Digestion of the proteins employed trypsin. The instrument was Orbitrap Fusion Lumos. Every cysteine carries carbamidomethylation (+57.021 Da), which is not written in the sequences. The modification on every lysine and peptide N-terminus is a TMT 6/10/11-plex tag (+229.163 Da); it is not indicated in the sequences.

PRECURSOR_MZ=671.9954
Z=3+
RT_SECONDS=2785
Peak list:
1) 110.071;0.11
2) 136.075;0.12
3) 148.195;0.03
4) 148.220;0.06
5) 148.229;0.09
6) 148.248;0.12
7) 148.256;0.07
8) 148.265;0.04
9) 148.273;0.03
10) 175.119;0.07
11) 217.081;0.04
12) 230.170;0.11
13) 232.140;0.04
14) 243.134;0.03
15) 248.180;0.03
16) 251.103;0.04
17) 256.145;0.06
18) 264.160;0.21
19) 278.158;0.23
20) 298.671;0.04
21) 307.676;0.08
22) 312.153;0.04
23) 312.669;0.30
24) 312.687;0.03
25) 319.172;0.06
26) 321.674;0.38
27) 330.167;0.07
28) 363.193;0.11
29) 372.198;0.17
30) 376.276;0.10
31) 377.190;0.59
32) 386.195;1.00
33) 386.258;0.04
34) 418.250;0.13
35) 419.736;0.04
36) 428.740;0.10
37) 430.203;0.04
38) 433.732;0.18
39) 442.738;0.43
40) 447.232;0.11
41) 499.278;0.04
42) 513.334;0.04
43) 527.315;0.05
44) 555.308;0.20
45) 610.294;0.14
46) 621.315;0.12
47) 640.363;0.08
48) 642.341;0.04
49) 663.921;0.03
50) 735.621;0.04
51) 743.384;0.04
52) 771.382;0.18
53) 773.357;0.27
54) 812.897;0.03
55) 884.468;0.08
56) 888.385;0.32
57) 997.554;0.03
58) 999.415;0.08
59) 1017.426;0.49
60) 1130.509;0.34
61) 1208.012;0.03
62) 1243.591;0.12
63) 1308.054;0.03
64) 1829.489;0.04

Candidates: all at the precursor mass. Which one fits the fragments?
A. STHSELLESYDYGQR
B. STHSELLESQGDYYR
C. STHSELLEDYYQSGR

Option C.

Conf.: 0.99
Fragment matches: 110.071 [immonium H], 136.075 [immonium Y], 175.119 [y1], 217.081 [int SE], 230.170 [intact tag], 232.140 [y2], 243.134 [int EL], 278.158 [b3++], 312.153 [int SEL-H2O], 312.669 [b4-H2O++], 319.172 [y3], 321.674 [b4++], 330.167 [int SEL], 377.190 [b5-H2O++], 386.195 [b5++], 418.250 [b2], 430.203 [y4-NH3], 433.732 [b6-H2O++], 442.738 [b6++], 447.232 [y4], 499.278 [b7++], 527.315 [a3], 555.308 [b3], 610.294 [y5], 621.315 [b9++], 642.341 [b4], 743.384 [a5], 771.382 [b5], 773.357 [y6], 884.468 [b6], 888.385 [y7], 997.554 [b7], 999.415 [y8-H2O], 1017.426 [y8], 1130.509 [y9], 1243.591 [y10]